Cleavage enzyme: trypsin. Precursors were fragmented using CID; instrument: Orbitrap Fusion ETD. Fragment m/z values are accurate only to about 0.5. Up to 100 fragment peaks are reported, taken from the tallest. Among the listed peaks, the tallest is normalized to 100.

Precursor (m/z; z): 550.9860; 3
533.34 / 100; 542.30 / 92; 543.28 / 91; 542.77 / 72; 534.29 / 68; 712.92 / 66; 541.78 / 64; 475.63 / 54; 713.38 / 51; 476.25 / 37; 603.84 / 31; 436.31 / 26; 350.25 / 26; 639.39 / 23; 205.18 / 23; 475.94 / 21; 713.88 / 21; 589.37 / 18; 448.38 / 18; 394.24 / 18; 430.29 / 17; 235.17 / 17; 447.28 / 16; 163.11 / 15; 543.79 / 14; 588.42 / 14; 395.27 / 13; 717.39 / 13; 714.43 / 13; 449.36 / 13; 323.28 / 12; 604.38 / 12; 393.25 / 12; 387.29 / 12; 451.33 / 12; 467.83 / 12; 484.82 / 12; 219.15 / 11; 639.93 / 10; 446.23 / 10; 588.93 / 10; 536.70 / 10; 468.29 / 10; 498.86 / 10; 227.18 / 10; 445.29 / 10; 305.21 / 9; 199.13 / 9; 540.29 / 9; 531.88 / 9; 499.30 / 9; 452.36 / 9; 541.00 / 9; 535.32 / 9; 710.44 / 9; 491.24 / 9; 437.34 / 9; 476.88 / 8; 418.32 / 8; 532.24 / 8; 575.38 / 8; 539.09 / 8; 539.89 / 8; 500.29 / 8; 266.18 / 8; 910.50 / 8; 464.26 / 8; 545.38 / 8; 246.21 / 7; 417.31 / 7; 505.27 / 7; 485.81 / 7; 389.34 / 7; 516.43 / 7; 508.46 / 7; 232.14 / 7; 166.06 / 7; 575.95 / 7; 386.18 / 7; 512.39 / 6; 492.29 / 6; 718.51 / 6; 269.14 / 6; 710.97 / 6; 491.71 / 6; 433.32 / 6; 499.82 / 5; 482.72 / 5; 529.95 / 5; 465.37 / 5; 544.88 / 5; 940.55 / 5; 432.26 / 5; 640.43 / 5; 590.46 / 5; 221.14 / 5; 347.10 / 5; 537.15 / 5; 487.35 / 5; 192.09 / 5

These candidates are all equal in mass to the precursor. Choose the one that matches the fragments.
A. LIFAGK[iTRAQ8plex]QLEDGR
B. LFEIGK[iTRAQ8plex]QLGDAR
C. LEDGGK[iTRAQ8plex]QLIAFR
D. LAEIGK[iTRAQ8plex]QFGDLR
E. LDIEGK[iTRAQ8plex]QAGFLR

A
b and y ion matches: 15 for A, 3 for B, 4 for C, 0 for D and 4 for E.

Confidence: 0.99
Ion assignments:
y2	232.14
y3	347.10
y4	476.25
y5	589.37
y6	717.39
y7++	575.38
y8++	603.84
y9++	639.39
y10++	712.92
y10+++	475.63
b2	227.18
b4	445.29
b6++	467.83
b7++	531.88
b8++	588.42
b10++	710.44
a2	199.13
y5 iso1	590.46
y6 iso1	718.51